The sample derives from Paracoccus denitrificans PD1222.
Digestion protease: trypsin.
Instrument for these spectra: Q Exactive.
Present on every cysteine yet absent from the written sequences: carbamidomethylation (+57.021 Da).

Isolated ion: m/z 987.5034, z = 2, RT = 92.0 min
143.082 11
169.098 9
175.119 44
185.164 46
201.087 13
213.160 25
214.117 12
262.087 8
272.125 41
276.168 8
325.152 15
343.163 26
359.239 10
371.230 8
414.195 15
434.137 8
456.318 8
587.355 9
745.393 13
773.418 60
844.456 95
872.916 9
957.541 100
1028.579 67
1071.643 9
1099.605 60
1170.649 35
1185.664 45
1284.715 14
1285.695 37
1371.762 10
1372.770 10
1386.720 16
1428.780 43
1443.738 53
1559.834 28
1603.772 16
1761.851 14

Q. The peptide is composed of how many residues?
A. 20 residues.

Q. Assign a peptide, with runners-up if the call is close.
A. VIGTCGTDAAALAGEVEALR
Reliability: 99%

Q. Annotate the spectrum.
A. 143.082 internal-AA, 175.119 y1, 185.164 a2, 201.087 internal-EA, 213.160 b2, 214.117 internal-AAA, 262.087 internal-TC, 359.239 y3, 371.230 b4, 434.137 internal-CGTD, 587.355 y5, 773.418 y7, 844.456 y8, 872.916 y18-17^2, 957.541 y9, 1028.579 y10, 1099.605 y11, 1170.649 y12, 1285.695 y13, 1386.720 y14, 1443.738 y15, 1603.772 y16, 1761.851 y18

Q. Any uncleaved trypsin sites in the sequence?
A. Missed sites: 0.